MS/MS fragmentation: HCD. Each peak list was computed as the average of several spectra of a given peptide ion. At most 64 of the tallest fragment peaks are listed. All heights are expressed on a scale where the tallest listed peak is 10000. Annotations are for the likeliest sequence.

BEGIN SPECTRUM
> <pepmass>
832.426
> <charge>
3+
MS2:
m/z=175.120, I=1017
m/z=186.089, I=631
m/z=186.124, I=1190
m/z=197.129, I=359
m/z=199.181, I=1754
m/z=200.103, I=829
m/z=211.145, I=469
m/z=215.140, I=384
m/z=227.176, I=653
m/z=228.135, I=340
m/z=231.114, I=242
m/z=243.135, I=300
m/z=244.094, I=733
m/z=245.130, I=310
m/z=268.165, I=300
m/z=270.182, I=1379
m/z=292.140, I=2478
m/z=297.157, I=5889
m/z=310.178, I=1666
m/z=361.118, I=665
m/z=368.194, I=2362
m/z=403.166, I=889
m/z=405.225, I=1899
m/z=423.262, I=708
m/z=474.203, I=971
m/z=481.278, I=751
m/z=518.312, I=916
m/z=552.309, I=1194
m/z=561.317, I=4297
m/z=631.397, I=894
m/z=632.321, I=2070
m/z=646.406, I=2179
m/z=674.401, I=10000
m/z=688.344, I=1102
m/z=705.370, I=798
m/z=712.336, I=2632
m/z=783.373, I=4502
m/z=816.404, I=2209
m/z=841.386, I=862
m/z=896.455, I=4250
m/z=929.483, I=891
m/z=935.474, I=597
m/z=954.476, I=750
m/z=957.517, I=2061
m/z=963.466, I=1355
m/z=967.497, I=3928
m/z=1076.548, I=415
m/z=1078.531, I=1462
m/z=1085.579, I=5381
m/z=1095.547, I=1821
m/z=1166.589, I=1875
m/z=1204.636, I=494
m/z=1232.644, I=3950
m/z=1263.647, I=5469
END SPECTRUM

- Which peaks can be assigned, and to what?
  200.103 internal AQ | 211.145 internal LP | 215.140 internal EL-28 | 243.135 internal EL | 244.094 internal DQ | 245.130 internal FP | 297.157 internal PAQ | 310.178 y2 | 361.118 internal AC(+57.02)E | 368.194 internal PAQA | 403.166 internal C(+57.02)EL | 423.262 y3 | 474.203 internal LAC(+57.02)E | 481.278 internal PAQAL | 552.309 y4 | 561.317 b4 | 632.321 y11^2 | 674.401 b5 | 712.336 y5 | 783.373 y6 | 896.455 y7 | 957.517 b8 | 963.466 b17-18^2 | 967.497 y8 | 1076.548 y19-17^2 | 1078.531 y9-17 | 1085.579 b9 | 1095.547 y9 | 1166.589 y10 | 1204.636 a10 | 1232.644 b10 | 1263.647 y11

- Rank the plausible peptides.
  (+100.02)-LLPHIPADQFPAQALAC(+57.02)ELYK, probability 0.99